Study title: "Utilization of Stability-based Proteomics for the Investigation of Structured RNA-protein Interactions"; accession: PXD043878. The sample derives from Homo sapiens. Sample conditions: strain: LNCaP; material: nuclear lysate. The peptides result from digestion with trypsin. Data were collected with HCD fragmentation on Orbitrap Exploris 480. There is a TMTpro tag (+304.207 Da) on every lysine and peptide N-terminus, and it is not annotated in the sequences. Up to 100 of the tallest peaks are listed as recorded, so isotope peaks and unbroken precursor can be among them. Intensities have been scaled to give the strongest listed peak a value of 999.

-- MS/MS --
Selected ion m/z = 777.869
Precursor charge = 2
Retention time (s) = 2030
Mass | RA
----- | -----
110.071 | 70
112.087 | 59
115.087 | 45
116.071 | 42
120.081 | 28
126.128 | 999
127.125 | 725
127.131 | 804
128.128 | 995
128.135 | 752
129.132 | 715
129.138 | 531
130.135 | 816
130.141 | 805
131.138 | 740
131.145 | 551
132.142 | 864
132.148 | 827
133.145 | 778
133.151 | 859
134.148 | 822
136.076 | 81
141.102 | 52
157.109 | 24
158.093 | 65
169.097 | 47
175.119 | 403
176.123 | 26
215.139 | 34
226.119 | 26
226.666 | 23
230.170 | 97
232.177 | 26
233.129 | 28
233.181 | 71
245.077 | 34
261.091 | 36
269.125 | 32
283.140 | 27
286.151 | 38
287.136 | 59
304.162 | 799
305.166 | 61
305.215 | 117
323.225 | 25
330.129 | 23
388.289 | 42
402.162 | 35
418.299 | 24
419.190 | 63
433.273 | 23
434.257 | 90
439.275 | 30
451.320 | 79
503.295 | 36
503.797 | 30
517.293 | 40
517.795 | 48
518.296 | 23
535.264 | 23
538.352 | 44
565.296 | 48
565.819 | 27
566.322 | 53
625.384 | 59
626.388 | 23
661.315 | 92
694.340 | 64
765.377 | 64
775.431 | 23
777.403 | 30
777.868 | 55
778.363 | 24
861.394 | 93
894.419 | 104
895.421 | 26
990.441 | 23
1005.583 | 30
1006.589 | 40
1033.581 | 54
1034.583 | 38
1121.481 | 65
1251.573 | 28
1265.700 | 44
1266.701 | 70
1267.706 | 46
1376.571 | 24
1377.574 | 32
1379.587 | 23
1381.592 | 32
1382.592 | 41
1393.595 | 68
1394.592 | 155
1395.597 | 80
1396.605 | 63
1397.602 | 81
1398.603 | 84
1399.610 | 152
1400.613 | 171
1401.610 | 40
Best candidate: EMEAELEDER, probability 99%
Mods: only the fixed ones
Monoisotopic mass: 1553.7204 Da
Explained intensity: 84%
Bonds covered: 8 of 9
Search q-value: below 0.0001
Protein: Myosin-9 (MYH9, P35579)
Position in protein: 1593-1602
Protein's organism: Homo sapiens
Order not fixed by the main ion series: L6-E7
Identified fragments:
reporter ion 126.128
reporter ion 128.128
reporter ion 132.142
reporter ion 133.151
reporter ion 132.148
reporter ion 134.148
reporter ion 130.135
reporter ion 130.141
reporter ion 127.131
y(2) 304.162
reporter ion 133.145
reporter ion 128.135
reporter ion 131.138
reporter ion 127.125
reporter ion 129.132
reporter ion 131.145
reporter ion 129.138
y(1) 175.119
cleaved tag 305.215
b(5) 894.419
y(7) 861.394
y(5) 661.315
b(1) 434.257
y(9) 1121.481
y(1)-NH3 158.093
b(3) 694.340
b(4) 765.377
y(3) 419.190
y(2) 13C 305.166
y(2)-NH3 287.136
imm R-NH3 112.087
precursor(2+) 777.868
b(2) 565.296
y(2)-H2O 286.151
y(3)-NH3 402.162
b(8) 1251.573
y(1) 13C 176.123
b(5) 13C 895.421
precursor(2+) 13C 778.363
y(1)-H2O 157.109
int(EAE) 330.129
y(8) 990.441